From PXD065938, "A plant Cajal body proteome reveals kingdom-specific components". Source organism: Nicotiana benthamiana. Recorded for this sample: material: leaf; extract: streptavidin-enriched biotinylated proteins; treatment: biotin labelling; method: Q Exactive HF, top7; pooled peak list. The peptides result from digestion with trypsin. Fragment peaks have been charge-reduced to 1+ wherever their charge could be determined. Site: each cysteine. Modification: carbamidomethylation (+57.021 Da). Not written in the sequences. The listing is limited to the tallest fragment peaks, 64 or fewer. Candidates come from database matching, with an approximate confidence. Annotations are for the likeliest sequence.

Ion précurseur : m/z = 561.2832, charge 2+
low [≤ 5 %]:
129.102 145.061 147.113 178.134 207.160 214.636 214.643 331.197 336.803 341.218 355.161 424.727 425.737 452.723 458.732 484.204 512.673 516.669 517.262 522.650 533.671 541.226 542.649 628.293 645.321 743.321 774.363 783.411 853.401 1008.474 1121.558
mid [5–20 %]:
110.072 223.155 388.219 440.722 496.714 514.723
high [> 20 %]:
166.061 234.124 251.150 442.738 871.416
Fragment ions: 147.113 [y1] | 331.197 [y3] | 388.219 [y4] | 517.262 [y5] | 645.321 [y6] | 774.363 [y7] | 871.416 [y8] | 1008.474 [y9] | 251.150 [b2] | 129.102 [y1-H2O] | 628.293 [y6-NH3] | 853.401 [y8-H2O] | 223.155 [a2] | 1121.558 [prec] | 355.161 [internal-PEQ] | 484.204 [internal-PEQE] | 541.226 [internal-PEQEG] | 110.072 [Imm-H]
Interpretation: LHPEQEGPSK
Match confidence: 99%
Chemical formula: C48H76N14O17
Precursor error: +0.5 ppm
Cleavages seen: 8 of 9
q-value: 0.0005
Measured neutral mass: 1120.552 Da